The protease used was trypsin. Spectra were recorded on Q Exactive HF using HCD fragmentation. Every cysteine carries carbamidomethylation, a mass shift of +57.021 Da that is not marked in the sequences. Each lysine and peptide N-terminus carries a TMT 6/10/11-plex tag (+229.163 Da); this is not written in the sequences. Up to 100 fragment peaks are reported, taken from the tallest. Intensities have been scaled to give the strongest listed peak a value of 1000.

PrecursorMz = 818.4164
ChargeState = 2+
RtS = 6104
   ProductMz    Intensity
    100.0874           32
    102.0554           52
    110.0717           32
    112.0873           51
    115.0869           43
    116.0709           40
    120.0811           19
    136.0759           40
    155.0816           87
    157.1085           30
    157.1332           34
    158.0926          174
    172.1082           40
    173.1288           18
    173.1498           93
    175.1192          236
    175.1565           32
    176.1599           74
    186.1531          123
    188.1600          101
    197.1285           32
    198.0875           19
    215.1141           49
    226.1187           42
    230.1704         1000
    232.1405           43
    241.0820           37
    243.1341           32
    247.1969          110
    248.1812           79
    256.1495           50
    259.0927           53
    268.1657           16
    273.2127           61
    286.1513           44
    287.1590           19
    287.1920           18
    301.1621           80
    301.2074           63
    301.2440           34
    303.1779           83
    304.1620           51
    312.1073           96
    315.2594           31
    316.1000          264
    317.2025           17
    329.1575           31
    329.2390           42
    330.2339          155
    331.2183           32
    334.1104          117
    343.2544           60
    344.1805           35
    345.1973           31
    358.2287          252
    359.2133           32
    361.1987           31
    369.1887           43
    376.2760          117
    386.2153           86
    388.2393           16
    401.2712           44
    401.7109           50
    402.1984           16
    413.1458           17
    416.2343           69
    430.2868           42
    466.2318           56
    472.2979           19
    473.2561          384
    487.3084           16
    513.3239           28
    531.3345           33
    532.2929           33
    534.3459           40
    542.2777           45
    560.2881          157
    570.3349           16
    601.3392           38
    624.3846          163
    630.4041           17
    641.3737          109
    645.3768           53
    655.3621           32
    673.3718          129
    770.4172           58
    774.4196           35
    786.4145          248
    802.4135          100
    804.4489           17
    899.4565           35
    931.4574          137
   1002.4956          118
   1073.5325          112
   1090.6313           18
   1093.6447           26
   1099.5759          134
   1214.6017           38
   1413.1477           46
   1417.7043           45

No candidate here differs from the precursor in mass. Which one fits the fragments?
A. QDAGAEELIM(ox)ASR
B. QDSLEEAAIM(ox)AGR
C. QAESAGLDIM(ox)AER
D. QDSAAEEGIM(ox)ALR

Choice B (QDSLEEAAIM(ox)AGR).

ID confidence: 99%
Fragment assignments: 102.0554 [imm. E], 112.0873 [imm. R-NH3], 157.1085 [y1-H2O], 158.0926 [y1-NH3], 175.1192 [y1], 215.1141 [y2-NH3], 230.1704 [cleaved tag], 232.1405 [y2], 286.1513 [y3-NH3], 303.1779 [y3], 330.2339 [a1], 358.2287 [b1], 386.2153 [y4-CH4SO], 473.2561 [b2], 532.2929 [a3], 542.2777 [b3-H2O], 560.2881 [b3], 570.3349 [y6-CH4SO], 641.3737 [y7-CH4SO], 645.3768 [a4], 655.3621 [b4-H2O], 673.3718 [b4], 770.4172 [y8-CH4SO], 774.4196 [a5], 786.4145 [precursor-CH4SO 2+], 802.4135 [b5], 899.4565 [y9-CH4SO], 931.4574 [b6], 1002.4956 [b7], 1073.5325 [b8], 1099.5759 [y11-CH4SO], 1214.6017 [y12-CH4SO]